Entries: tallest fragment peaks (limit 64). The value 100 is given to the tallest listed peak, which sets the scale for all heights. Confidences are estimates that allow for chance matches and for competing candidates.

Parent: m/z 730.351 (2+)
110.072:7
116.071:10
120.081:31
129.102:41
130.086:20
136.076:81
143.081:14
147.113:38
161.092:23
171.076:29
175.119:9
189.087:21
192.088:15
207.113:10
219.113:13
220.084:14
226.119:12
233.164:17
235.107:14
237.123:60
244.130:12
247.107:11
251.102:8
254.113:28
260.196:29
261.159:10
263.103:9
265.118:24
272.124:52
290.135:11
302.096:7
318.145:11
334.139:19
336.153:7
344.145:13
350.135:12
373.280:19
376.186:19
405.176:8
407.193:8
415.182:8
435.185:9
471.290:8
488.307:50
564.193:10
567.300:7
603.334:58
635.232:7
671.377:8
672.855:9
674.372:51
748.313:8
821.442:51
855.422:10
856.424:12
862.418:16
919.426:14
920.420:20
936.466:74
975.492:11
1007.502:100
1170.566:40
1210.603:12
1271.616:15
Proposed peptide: TSTYADFAN[+0.9840]DIIK (99%)
Formula: C65H98N14O24; Calculated monoisotopic mass: 1458.6878 Da; Intensity explained: 76%; Cleavages seen: 11 of 12; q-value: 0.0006; Source protein: Putative lipoprotein (PBR_1848, D8DUU5)
Labelled peaks:
120.081,imm. F
129.102,y1-H2O
130.086,y1-NH3
136.076,imm. Y
147.113,y1
161.092,a2
171.076,b2-H2O
189.087,b2
207.113,internal-YA-CO
219.113,internal-FA
235.107,internal-YA
237.123,internal-TY-CO
247.107,internal-TY-H2O
260.196,y2
263.103,internal-DF
265.118,internal-TY
272.124,b3-H2O
290.135,b3
302.096,internal-AN[+0.9840]D
318.145,internal-TYA-H2O
334.139,internal-ADF
336.153,internal-TYA
344.145,internal-N[+0.9840]DI
350.135,internal-YAD
373.280,y3
405.176,internal-ADFA
415.182,internal-AN[+0.9840]DI
435.185,b4-H2O
488.307,y4
603.334,y5
674.372,y6
821.442,y7
936.466,y8
1007.502,y9
1170.566,y10
1271.616,y11

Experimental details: This sample is of Segatella baroniae B14 origin. Conditions of this sample: strain: B14; material: cells; medium: M2-B. Proteins were digested with trypsin. Instrument and fragmentation method: Q Exactive HF, HCD.